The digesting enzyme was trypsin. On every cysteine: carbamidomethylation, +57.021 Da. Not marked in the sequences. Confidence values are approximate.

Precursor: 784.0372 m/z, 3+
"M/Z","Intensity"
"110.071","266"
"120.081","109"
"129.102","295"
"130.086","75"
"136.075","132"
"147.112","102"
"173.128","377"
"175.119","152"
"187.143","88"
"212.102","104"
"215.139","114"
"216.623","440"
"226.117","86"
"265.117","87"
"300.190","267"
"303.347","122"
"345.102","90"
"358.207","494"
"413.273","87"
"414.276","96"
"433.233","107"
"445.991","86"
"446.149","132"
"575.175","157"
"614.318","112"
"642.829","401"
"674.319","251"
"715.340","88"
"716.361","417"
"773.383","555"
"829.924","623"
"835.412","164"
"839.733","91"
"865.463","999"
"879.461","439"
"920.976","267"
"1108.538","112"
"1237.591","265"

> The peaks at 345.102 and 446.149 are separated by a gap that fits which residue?
The separation is 101.047, consistent with threonine (T) at residue mass 101.048.

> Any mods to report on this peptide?
Yes, oxidation on M5.

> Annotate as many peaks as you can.
110.071 = imm H | 120.081 = imm F | 175.119 = y1 | 226.117 = internal PQ | 345.102 = b3 | 433.233 = y8^2 | 446.149 = b4 | 575.175 = b5-H2O | 614.318 = y11^2 | 642.829 = y12^2 | 716.361 = y13^2 | 773.383 = y14^2 | 829.924 = y15^2 | 865.463 = y8 | 879.461 = y16^2

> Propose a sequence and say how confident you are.
- DDNTM(+15.99)VINFGPQHPSAHGQLR [0.99]